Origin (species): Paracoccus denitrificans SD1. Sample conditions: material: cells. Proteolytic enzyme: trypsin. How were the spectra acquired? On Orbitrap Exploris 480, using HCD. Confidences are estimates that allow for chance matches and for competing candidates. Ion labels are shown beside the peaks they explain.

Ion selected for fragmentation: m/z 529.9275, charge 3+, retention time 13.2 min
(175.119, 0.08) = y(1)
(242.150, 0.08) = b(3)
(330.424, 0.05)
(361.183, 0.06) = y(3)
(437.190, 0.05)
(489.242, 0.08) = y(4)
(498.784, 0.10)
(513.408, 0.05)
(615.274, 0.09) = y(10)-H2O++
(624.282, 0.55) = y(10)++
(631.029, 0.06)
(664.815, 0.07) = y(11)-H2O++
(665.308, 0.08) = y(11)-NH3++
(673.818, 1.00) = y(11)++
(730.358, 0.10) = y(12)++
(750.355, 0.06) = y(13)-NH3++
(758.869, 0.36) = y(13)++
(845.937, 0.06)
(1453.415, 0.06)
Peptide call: AGIVQRDETEQGER (high)
Mods: none
Bonds covered: 7 of 13
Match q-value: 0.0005